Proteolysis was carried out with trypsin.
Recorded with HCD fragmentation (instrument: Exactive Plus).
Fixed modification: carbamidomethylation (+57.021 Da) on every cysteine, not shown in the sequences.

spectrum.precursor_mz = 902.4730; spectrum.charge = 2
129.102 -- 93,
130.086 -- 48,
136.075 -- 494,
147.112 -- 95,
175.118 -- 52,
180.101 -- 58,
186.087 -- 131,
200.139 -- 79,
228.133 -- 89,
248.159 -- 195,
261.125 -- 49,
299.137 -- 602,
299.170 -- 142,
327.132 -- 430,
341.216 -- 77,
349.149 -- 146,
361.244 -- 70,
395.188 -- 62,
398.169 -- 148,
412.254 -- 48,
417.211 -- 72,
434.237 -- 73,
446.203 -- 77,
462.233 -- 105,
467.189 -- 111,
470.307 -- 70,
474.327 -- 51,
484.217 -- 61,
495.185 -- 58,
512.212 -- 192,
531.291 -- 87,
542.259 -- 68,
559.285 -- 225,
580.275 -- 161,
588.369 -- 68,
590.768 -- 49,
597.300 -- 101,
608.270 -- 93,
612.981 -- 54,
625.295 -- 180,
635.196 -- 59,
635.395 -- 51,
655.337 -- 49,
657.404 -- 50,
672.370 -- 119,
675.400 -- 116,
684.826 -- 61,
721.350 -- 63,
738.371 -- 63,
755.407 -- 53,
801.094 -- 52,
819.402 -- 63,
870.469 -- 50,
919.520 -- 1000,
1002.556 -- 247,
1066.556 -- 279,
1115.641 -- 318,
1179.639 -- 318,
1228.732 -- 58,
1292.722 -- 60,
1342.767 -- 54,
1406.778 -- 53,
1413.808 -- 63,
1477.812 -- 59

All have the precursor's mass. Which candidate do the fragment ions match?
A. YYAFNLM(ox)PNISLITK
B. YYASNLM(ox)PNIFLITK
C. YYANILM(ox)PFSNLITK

C, that is, YYANILM(ox)PFSNLITK.

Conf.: 99%
Fragment ions: 147.112 (y1+); 248.159 (y2+); 361.244 (y3+); 474.327 (y4+); 588.369 (y5+); 675.400 (y6+); 919.520 (y8+); 1066.556 (y9+); 1179.639 (y10+); 1292.722 (y11+); 1406.778 (y12+); 1477.812 (y13+); 327.132 (b2+); 398.169 (b3+); 512.212 (b4+); 625.295 (b5+); 129.102 (y1-H2O+); 130.086 (y1-NH3+); 1002.556 (y9-CH4SO+); 1115.641 (y10-CH4SO+); 1228.732 (y11-CH4SO+); 1342.767 (y12-CH4SO+); 1413.808 (y13-CH4SO+); 495.185 (b4-NH3+); 608.270 (b5-NH3+); 721.350 (b6-NH3+); 299.137 (a2+); 484.217 (a4+); 597.300 (a5+); 870.469 (parent-CH4SO++); 186.087 (internal-AN); 200.139 (internal-NI-CO); 228.133 (internal-NI); 261.125 (internal-LM(ox)); 299.170 (internal-ANI); 341.216 (internal-NIL); 349.149 (internal-YAN); 412.254 (internal-ANIL); 446.203 (internal-PFSN); 462.233 (internal-YANI); 559.285 (internal-PFSNL); 672.370 (internal-PFSNLI); 136.075 (immonium Y)